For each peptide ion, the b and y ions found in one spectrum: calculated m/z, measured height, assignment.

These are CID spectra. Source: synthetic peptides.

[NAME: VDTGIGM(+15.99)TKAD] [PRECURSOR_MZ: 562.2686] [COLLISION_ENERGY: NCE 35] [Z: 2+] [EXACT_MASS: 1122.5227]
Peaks
638.28: 999 = y6+
486.26: 776 = b5+
455.22: 764 = y9++
495.75: 658 = b10++
919.46: 376 = b9+
909.43: 306 = y9+
808.39: 294 = y8+
434.22: 223 = y4+
751.37: 153 = y7+
205.08: 129 = y2+
512.73: 118 = y10++
215.10: 106 = b2+
316.15: 94 = b3+
581.26: 94 = y5+
690.31: 94 = b7+
791.36: 94 = b8+
460.23: 82 = b9++
333.18: 71 = y3+
373.17: 59 = b4+
1024.46: 59 = y10+
990.49: 47 = b10+
543.28: 35 = b6+
376.19: 24 = y7++

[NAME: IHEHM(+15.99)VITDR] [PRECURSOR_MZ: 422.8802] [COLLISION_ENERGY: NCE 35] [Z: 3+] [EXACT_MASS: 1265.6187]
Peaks
504.28: 999 = y4+
391.19: 944 = y3+
382.18: 916 = b6++
577.27: 888 = y9++
332.65: 694 = b5++
508.75: 666 = y8++
375.69: 638 = y6++
251.15: 416 = b2+
517.25: 416 = b4+
603.35: 333 = y5+
438.72: 222 = b7++
546.76: 194 = b9++
175.12: 139 = y1+
444.22: 139 = y7++
259.13: 83 = b4++
380.19: 83 = b3+
489.25: 83 = b8++
750.38: 83 = y6+
763.36: 83 = b6+
664.29: 56 = b5+
252.64: 28 = y4++
290.15: 28 = y2+
302.18: 28 = y5++

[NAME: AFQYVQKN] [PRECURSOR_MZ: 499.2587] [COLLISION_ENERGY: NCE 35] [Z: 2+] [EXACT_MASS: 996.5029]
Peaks
463.74: 999 = y7++
433.23: 80 = b7++
651.35: 80 = y5+
488.28: 70 = y4+
609.30: 60 = b5+
390.21: 50 = y6++
737.36: 50 = b6+
779.40: 50 = y6+
865.46: 50 = b7+
261.16: 40 = y2+
389.21: 40 = y3+
219.11: 30 = b2+
347.17: 30 = b3+
510.23: 30 = b4+

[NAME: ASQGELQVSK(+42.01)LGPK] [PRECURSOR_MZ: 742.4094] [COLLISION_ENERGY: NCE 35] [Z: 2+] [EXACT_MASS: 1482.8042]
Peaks
671.41: 999 = y6+
898.54: 729 = y8+
770.48: 609 = y7+
1011.62: 519 = y9+
663.37: 420 = y12++
813.41: 410 = b8+
1183.63: 350 = b11+
714.34: 330 = b7+
1197.68: 330 = y11+
584.38: 270 = y5+
301.19: 250 = y3+
1240.65: 220 = b12+
414.27: 190 = y4+
586.28: 150 = b6+
706.89: 140 = y13++
1070.55: 130 = b10+
900.44: 120 = b9+
1140.66: 110 = y10+
473.20: 90 = b5+
244.17: 80 = y2+
344.16: 30 = b4+
620.83: 30 = b12++
669.36: 30 = b13++
287.14: 20 = b3+
506.31: 20 = y9++
570.83: 20 = y10++
592.32: 20 = b11++
1337.71: 20 = b13+
599.35: 10 = y11++

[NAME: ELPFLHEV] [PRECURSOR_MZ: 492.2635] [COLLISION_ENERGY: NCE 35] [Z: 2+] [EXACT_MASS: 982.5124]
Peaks
371.20: 999 = y6++
433.72: 400 = b7++
741.39: 310 = y6+
737.40: 180 = b6+
247.13: 150 = y2+
384.19: 110 = y3+
866.44: 110 = b7+
243.13: 100 = b2+
369.20: 60 = b6++
497.27: 40 = y4+
644.34: 40 = y5+
427.74: 20 = y7++
340.19: 10 = b3+

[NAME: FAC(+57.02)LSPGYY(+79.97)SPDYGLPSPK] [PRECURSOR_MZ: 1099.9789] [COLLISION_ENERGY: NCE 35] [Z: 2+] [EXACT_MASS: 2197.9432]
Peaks
1620.70: 999 = y14+
810.85: 430 = y14++
1060.53: 290 = y10+
1523.65: 180 = y13+
1303.56: 170 = y11+
579.26: 140 = b5+
854.37: 130 = y15++
896.40: 120 = b8+
973.50: 120 = y9+
990.93: 120 = y17++
761.42: 110 = y7+
1707.73: 110 = y15+
428.25: 100 = y4+
598.36: 100 = y6+
1139.43: 70 = b9+
1771.71: 70 = b15+
492.23: 60 = b4+
910.91: 60 = y16++
1466.62: 50 = y12+
379.14: 40 = b3+
541.33: 40 = y5+
733.33: 40 = b7+
762.33: 40 = y13++
676.31: 30 = b6+
1226.46: 30 = b10+
1438.54: 30 = b12+
733.82: 20 = y12++
876.45: 20 = y8+
1601.60: 20 = b13+
1820.81: 20 = y16+
1955.79: 20 = b17+
652.28: 10 = y11++
1323.51: 10 = b11+